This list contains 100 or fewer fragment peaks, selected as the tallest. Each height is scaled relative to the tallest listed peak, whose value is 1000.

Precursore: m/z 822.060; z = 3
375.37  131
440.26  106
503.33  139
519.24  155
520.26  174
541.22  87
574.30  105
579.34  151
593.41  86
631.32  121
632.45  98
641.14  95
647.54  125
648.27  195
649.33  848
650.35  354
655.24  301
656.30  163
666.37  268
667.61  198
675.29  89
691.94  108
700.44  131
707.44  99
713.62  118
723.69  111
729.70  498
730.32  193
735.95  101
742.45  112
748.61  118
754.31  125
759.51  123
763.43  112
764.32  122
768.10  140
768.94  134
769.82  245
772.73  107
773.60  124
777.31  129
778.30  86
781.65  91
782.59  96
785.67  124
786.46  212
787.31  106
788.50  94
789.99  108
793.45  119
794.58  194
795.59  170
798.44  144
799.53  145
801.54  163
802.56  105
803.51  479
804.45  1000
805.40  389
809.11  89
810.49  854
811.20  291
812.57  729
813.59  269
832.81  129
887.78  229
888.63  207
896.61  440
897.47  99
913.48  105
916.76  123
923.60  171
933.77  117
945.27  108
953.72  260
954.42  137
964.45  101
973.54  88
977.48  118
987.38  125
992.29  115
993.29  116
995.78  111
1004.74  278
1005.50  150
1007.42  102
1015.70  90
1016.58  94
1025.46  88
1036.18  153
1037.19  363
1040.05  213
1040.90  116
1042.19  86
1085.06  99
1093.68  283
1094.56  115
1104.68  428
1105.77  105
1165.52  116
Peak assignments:
m/z 896.61: y14^2
m/z 1104.68: y18^2
m/z 655.24: b6-H2O
m/z 1004.74: y16^2
m/z 666.37: y5
m/z 1040.05: y17^2
m/z 794.58: y6
m/z 923.60: y7
m/z 656.30: b6-H2O 13C
m/z 503.33: y4
m/z 375.37: y3
m/z 1165.52: y9
Interpretation: QQEATDQKIQEQNEQYQLSR
Chance of being right: 99%
PTMs: none; Elemental formula: C101H162N32O40; Share of listed intensity explained: 15%; Backbone bonds with an ion: 10 of 19; Order not fixed by the main ion series: T5-D6, Q7-E11, Q12-N13, L18-R20

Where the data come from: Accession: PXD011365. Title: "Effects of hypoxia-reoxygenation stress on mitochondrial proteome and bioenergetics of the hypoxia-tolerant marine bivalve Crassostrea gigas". The sample is from Magallana gigas. Experimental condition: material: gill mitochondria; extract: phosphoprotein-enriched mitochondrial proteins. The proteins underwent trypsin digestion. MS2 resolution: low (0.5 m/z tolerance).